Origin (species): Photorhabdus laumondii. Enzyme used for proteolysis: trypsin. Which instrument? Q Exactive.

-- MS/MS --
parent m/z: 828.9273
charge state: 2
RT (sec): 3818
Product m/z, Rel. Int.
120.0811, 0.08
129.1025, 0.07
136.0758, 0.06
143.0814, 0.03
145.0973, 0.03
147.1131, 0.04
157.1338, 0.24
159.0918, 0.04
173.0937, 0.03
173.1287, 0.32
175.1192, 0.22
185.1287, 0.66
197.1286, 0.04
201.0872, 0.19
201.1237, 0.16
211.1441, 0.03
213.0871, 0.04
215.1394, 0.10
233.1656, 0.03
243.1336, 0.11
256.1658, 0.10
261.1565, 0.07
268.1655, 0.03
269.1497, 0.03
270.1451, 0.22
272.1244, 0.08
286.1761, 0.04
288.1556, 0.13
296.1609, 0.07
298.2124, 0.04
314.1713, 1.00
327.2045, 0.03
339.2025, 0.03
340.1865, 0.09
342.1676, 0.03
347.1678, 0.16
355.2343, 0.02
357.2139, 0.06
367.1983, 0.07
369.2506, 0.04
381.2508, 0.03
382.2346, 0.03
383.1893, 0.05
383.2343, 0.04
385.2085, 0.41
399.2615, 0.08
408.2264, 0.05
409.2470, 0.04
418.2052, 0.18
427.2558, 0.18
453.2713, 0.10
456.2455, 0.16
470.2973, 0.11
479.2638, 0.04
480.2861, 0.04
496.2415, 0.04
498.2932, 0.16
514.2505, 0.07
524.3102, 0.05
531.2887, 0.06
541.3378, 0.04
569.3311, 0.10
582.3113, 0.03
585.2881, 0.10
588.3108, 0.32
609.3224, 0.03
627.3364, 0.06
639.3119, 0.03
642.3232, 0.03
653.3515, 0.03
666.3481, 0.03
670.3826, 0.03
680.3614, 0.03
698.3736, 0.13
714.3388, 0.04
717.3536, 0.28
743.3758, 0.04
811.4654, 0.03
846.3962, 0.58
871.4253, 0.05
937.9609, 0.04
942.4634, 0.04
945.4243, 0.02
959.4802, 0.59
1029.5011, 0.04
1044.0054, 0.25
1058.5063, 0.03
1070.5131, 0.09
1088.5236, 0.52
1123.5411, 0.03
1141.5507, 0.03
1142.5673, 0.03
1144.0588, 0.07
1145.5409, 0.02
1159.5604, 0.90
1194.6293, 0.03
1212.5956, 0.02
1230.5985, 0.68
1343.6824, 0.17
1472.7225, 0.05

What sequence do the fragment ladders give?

Converting the precursor at m/z 828.9273 (2+) to neutral mass gives 1655.840 Da.

The y ladder begins at 19.018 (water plus a proton) and is read from the C-terminus:
y1 175.1192: +156.1014 = R
y3 347.1678: +172.0486 = a mass that would fit D + G
y4 418.2052: +71.0374 = A
y5 531.2887: +113.0835 = L/I
y6 588.3108: +57.0221 = G
y7 717.3536: +129.0428 = E
y8 846.3962: +129.0426 = E
y9 959.4802: +113.0840 = L/I
y10 1088.5236: +129.0434 = E
y11 1159.5604: +71.0368 = A
y12 1230.5985: +71.0381 = A
y13 1343.6824: +113.0839 = L/I
y14 1472.7225: +129.0401 = E
Remainder from the last y ion to MH+: 184.12 = a mass that would fit A + L/I

b series, read from the N-terminus, beginning at a proton (1.007):
b2 185.1287: +184.1214 = a mass that would fit A + L/I
b3 314.1713: +129.0426 = E
b4 427.2558: +113.0845 = L/I
b5 498.2932: +71.0374 = A
b6 569.3311: +71.0379 = A
b7 698.3736: +129.0425 = E

Together the steps give [184.1214 Da]ELAAELEEGLA[172.0486 Da]R, with each open stretch written as its mass. I and L are not distinguished.

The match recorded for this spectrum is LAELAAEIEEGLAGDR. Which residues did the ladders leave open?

LA weighs 184.121, for the gap of 184.1214.
GD weighs 172.048, for the gap of 172.0486.
Calculated mass 1655.837 Da; observed 1655.840 Da.

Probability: 99%
Matched peaks: 314.1713 [b3] | 1159.5604 [y11] | 1230.5985 [y12] | 185.1287 [b2] | 959.4802 [y9] | 846.3962 [y8] | 1088.5236 [y10] | 385.2085 [internal AELA] | 588.3108 [y6] | 717.3536 [y7] | 157.1338 [a2] | 175.1192 [y1] | 201.0872 [internal AE] | 427.2558 [b4] | 418.2052 [y4] | 1343.6824 [y13] | 498.2932 [b5] | 347.1678 [y3] | 698.3736 [b7] | 470.2973 [a5] | 243.1336 [internal EL] | 569.3311 [b6] | 215.1394 [internal EL-CO] | 256.1658 [internal LAA] | 1070.5131 [y10-H2O] | 399.2615 [a4] | 272.1244 [internal AAE] | 296.1609 [b3-H2O] | 531.2887 [y5] | 1472.7225 [y14] | 286.1761 [a3] | 541.3378 [a6] | 480.2861 [b5-H2O] | 409.2470 [b4-H2O] | 1142.5673 [y11-H2O iso1] | 173.0937 [internal AE-CO] | 1141.5507 [y11-H2O] | 680.3614 [b7-H2O] | 143.0814 [internal AA] | 670.3826 [a7] | 1212.5956 [y12-H2O]